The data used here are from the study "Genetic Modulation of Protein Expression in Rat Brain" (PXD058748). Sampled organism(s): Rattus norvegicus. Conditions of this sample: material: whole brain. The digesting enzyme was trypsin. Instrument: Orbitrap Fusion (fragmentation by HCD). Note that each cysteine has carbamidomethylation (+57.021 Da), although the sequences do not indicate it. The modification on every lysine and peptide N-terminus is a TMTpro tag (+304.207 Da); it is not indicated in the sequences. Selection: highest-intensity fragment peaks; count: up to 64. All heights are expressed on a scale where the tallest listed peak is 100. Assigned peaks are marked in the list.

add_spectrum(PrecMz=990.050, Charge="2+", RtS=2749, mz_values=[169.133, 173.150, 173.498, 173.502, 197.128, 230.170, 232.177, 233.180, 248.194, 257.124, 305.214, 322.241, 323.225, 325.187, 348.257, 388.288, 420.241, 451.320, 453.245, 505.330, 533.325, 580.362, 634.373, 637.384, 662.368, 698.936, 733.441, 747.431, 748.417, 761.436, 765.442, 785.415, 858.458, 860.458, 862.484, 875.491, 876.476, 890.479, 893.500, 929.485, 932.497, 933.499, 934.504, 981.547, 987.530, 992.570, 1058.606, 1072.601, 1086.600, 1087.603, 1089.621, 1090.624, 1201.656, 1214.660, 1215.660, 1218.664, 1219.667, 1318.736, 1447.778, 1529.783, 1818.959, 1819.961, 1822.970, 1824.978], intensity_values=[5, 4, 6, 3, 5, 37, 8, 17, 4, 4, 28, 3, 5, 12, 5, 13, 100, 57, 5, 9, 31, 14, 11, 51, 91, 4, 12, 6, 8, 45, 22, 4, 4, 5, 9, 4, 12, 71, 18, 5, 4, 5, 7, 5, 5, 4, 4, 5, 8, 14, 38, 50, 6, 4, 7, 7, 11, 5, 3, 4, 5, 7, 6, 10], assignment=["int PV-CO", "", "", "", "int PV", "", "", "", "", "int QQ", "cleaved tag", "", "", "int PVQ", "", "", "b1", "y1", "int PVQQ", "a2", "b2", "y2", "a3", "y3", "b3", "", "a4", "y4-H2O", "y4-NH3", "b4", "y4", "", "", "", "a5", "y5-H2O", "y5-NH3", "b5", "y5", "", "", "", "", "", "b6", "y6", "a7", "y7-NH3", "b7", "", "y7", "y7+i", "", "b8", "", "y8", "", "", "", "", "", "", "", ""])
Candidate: DIEVEPVQQGEK
Probability: 0.99
Chemical formula: C74[13C]14H145N17[15N]4O29
Bond coverage: 11 of 11
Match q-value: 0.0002
Protein match: Rho-associated protein kinase 1 (Rock1, Q63644)
Residues: 1224-1235
Observed mass: 1978.085 Da
Residues the ladder does not order: none